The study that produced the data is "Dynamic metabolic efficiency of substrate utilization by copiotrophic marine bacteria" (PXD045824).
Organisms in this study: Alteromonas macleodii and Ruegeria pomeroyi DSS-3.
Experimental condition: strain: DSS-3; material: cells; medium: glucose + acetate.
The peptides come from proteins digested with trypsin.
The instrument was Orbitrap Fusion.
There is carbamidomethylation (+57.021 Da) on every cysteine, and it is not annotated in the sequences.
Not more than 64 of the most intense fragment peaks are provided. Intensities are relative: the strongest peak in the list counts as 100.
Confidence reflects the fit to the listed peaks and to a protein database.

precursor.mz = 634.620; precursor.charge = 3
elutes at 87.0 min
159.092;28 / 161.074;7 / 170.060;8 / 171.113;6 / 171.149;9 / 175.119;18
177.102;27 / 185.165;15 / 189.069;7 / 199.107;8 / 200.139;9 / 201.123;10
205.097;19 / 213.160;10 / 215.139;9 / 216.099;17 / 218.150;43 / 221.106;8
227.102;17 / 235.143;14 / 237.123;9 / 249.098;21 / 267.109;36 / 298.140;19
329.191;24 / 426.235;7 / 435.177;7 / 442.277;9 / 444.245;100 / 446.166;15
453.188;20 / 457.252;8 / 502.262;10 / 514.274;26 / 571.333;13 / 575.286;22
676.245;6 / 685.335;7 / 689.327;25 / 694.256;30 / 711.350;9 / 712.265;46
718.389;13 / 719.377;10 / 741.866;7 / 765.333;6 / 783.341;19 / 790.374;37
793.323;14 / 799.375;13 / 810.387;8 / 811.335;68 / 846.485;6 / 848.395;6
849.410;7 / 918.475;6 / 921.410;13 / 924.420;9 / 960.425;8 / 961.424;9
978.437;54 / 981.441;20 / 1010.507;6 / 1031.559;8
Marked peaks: 159.092 [Imm-W], 161.074 [internal GM-CO], 171.113 [internal IG], 185.165 [internal VI-CO], 189.069 [internal GM], 199.107 [internal PE-CO], 200.139 [y2-H2O], 201.123 [y2-NH3], 213.160 [internal VI], 216.099 [internal TN], 218.150 [y2], 227.102 [internal PE], 249.098 [b2-H2O], 267.109 [b2], 298.140 [internal PEA], 426.235 [y4-H2O], 435.177 [b3-H2O], 444.245 [y4], 446.166 [internal WGSD], 453.188 [b3], 575.286 [y5], 689.327 [y6], 694.256 [b6-H2O], 712.265 [b6], 783.341 [a7], 790.374 [y7], 793.323 [b7-H2O], 811.335 [b7], 921.410 [y8], 924.420 [b8], 960.425 [y9-H2O], 961.424 [y9-H2O iso1], 978.437 [y9], 981.441 [b9]
Suggested sequence: EHWGSDVIGMTNMPEAK - secure
PTMs: none
Molecular formula: C81H124N22O27S2
Theoretical neutral mass: 1900.8448 Da
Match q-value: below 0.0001
Organism: Ruegeria pomeroyi
Measured neutral mass: 1900.838 Da
Order taken from the database: E1-H2, G4-D6, P14-E15, A16-K17